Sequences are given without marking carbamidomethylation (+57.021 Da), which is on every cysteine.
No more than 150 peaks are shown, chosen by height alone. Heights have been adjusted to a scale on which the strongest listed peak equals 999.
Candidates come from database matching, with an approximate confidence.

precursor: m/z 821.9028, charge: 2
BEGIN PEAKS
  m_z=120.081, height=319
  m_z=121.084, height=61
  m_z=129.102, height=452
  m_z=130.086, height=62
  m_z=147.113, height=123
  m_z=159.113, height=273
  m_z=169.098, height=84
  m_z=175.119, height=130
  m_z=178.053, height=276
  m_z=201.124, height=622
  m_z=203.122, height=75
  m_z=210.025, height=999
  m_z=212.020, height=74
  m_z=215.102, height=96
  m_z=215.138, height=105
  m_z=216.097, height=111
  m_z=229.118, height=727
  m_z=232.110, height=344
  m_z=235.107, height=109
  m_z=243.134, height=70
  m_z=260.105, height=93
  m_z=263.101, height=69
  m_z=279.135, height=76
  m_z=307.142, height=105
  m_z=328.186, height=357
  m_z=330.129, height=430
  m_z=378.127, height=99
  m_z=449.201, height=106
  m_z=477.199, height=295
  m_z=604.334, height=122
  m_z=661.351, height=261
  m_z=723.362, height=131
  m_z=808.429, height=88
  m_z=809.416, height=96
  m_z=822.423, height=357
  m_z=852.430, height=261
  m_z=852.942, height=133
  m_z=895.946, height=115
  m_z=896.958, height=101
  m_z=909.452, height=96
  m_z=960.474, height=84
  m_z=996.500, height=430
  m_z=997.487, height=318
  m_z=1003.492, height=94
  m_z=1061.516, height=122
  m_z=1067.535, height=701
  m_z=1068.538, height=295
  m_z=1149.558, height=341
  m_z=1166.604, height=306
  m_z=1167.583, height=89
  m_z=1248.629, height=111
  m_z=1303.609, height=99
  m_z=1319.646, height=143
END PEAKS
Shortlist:
* VN[+0.9840]DFVASTFGSEQLK: confident
Chemical formula: C73H111N17O26
Precursor error: +1.5 ppm
Cleavages seen: 8 of 14
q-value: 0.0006
Residues the ladder does not order: V1-N2, S7-F9, S11-L14
Peak labels: imm(F) 120.08 | imm(F) M+1 121.08 | y(1)-H2O 129.10 | y(1)-NH3 130.09 | y(1) 147.11 | b(2) 215.10 | b(3) 330.13 | N[+0.9840]DF internal 378.13 | a(4) 449.20 | b(4) 477.20 | y(5) 604.33 | y(6) 661.35 | y(9) 996.50 | y(10) 1067.54 | y(10) M+1 1068.54 | y(11) 1166.60

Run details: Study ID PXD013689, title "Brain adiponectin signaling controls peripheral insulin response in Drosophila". Sampled organism(s): Drosophila melanogaster. Sample conditions: material: whole larvae lysate; extract: anti-Myc immunoprecipitation. The digesting enzyme was trypsin. Data acquired on Q Exactive.